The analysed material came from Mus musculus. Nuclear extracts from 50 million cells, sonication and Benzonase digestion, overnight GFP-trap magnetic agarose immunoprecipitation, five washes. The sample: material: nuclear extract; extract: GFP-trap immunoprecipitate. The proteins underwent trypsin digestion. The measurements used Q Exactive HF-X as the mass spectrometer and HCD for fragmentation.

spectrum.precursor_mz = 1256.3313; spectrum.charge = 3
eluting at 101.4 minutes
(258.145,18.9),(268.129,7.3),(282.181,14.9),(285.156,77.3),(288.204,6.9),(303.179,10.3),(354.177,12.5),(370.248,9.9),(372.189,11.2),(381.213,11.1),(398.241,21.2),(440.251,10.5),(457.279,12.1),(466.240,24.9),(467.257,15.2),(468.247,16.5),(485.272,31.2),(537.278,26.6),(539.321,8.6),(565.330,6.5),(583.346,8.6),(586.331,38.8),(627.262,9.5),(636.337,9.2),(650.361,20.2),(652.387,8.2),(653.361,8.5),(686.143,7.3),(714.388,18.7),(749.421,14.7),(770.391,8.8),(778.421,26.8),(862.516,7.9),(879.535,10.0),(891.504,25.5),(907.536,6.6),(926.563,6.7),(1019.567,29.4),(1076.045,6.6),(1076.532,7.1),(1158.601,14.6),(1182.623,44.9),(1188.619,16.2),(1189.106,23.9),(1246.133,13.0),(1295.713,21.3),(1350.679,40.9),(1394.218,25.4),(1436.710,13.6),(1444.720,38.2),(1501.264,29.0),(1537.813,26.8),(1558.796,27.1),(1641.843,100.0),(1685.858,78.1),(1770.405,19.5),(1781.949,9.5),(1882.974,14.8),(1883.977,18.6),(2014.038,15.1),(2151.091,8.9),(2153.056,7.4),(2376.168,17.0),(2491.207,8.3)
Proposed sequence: NIGLSPALLTSPINPQHMTMLNQLYQLQLAYQR (99%)
PTMs: none
Calculated monoisotopic mass: 3765.9699 Da
Precursor mass error: +0.6 ppm
Share of listed intensity explained: 71%
Backbone bonds with an ion: 24 of 32
From protein: Trinucleotide repeat-containing gene 6C protein (Tnrc6c, Q3UHC0)
Position in protein: 1131-1163
Order not shown by the fragments: N1-I2, P6-A7, P12-N14, P15-Q16, M20-L21, N22-Q23, Q32-R33
Fragment matches:
- internal GLS, 258.15
- b3-NH3+, 268.13
- internal PAL, 282.18
- b3+, 285.16
- y2+, 303.18
- b4-NH3+, 381.21
- b4+, 398.24
- a5+, 457.28
- y3+, 466.24
- b5-H2O+, 467.26
- b5-NH3+, 468.25
- b5+, 485.27
- y4+, 537.28
- internal PALLTS, 583.35
- b7-NH3+, 636.34
- y5+, 650.36
- b7+, 653.36
- b8-NH3+, 749.42
- y6+, 778.42
- b9-NH3+, 862.52
- b9+, 879.54
- y7+, 891.50
- y8+, 1019.57
- y17++, 1076.05
- y9+, 1182.62
- y19++, 1188.62
- y10+, 1295.71
- y22++, 1350.68
- y23++, 1394.22
- y24++, 1444.72
- y25++, 1501.26
- y12+, 1537.81
- y28++, 1641.84
- y31++, 1770.41
- y14+, 1781.95
- y15+, 1882.97
- y15+ 13C, 1883.98
- y16+, 2014.04
- y17+, 2151.09
- y19+, 2376.17